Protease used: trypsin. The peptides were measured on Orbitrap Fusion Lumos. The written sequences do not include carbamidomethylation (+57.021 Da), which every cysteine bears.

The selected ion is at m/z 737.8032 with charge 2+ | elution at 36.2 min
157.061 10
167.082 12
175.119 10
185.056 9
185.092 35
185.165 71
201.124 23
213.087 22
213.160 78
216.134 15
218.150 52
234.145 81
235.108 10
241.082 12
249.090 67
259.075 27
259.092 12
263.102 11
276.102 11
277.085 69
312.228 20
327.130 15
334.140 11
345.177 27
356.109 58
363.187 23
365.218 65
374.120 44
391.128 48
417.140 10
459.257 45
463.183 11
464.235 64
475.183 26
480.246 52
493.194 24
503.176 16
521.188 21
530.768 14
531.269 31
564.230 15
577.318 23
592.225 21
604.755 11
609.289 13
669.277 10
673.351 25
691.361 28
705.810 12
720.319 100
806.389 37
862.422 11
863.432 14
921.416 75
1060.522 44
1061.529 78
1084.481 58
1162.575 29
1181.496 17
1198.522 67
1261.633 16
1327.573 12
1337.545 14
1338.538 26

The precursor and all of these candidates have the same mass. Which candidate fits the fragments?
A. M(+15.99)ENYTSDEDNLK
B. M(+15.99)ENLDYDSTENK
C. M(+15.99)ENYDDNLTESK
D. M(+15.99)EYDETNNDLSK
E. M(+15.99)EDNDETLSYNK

M(+15.99)ENYDDNLTESK, listed as C. Per candidate, the matched b and y ions number 6 for A, 5 for B, 12 for C, 4 for D and 3 for E.

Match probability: 0.99
Fragment assignments: {"213.087": "b2-CH4SO", "216.134": "y2-H2O", "234.145": "y2", "249.090": "a2", "259.075": "b2-H2O", "277.085": "b2", "327.130": "b3-CH4SO", "345.177": "y3-H2O", "363.187": "y3", "391.128": "b3", "464.235": "y4", "577.318": "y5", "673.351": "y6-H2O", "691.361": "y6", "705.810": "precursor-CH4SO^2", "806.389": "y7", "921.416": "y8", "1084.481": "y9", "1181.496": "y10-NH3", "1198.522": "y10", "1327.573": "y11"}